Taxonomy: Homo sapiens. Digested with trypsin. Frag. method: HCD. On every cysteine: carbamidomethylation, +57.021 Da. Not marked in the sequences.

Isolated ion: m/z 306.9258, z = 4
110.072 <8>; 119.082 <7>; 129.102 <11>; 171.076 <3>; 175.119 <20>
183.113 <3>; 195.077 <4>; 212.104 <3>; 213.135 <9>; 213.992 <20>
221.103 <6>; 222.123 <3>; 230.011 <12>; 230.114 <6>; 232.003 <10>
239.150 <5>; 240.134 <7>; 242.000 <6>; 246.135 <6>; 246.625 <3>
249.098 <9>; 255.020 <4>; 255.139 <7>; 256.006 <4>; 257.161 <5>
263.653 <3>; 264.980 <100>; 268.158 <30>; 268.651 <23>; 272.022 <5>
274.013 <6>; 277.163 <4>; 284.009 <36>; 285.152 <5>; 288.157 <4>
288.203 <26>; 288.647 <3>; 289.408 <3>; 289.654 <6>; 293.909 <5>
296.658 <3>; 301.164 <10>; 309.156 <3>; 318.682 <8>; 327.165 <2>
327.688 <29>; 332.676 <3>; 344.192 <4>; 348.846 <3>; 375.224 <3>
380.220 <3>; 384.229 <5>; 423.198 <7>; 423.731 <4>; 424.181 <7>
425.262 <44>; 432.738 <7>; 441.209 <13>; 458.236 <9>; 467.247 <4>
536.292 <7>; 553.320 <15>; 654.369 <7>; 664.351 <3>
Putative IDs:
* KQSNLTQHLR	99%
Modifications: none; Calculated monoisotopic mass: 1223.6735 Da; Error: +0.5 ppm; Bonds covered: 8 of 9; Protein match: Zinc finger protein 501 (ZNF501, Q96CX3); Location: 61-70; Protein's organism: Homo sapiens; Neutral mass: 1223.674 Da; Residues the ladder does not order: K1-Q2
Interpreted peaks:
110.072 → imm. H
175.119 → y1
212.104 → int TQ-H2O
213.135 → y3²⁺
230.114 → int TQ
239.150 → b2-H2O
240.134 → b2-NH3
257.161 → b2
268.651 → y4-NH3²⁺
277.163 → y4²⁺
288.203 → y2
318.682 → y5-H2O²⁺
327.165 → b3-NH3
327.688 → y5²⁺
344.192 → b3
375.224 → y6-H2O²⁺
384.229 → y6²⁺
425.262 → y3
432.738 → y7-NH3²⁺
441.209 → b4-NH3
458.236 → b4
536.292 → y4-NH3
553.320 → y4
654.369 → y5